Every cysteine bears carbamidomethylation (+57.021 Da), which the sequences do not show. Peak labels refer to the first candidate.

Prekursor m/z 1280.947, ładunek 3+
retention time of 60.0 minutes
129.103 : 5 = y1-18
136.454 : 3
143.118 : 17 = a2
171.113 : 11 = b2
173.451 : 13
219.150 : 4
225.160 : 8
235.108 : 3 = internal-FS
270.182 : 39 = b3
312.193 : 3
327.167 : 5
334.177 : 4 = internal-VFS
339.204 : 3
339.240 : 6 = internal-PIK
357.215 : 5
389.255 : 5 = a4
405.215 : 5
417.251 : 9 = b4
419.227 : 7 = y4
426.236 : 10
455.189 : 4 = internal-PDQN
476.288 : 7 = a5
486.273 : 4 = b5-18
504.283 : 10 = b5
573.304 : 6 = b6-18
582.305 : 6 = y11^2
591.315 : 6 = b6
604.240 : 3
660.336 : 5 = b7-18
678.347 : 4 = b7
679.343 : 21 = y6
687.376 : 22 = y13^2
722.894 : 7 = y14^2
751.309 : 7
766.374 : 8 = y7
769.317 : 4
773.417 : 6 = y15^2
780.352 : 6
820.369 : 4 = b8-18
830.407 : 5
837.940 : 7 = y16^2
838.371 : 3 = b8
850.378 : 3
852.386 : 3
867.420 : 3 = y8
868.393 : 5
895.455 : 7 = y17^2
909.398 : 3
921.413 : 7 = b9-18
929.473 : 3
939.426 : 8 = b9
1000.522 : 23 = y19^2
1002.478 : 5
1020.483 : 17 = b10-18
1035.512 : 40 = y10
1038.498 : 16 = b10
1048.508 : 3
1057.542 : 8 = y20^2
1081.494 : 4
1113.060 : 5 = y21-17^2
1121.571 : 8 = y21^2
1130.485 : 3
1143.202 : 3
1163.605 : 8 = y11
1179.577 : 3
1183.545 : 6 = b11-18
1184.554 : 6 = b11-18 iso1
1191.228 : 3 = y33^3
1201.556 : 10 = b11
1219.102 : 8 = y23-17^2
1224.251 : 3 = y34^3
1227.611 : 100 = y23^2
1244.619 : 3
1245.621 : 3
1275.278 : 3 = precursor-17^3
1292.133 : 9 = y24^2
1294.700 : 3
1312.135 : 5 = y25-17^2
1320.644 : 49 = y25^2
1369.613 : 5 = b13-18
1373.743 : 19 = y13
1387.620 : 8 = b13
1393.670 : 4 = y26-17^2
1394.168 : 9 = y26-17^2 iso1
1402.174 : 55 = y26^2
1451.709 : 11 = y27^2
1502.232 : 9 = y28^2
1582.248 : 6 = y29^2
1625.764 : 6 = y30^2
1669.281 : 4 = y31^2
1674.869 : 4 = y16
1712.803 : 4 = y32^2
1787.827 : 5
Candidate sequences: {"GIVFSSSCTVYGEPDQNPIDETAPIKPATSPYGNTK": "99%"}
PTMs: only the fixed ones | Formula: C168H258N42O59S | Monoisotopic mass: 3839.8200 Da | Intensity explained: 84% | Bond coverage: 26 of 35

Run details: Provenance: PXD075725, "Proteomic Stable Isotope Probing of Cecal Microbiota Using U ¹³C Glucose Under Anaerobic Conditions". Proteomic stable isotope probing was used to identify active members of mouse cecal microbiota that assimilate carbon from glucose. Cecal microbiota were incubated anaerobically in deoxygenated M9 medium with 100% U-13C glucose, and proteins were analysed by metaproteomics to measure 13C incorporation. The proteins were cleaved with trypsin. Instrument: Orbitrap Fusion Lumos, HCD.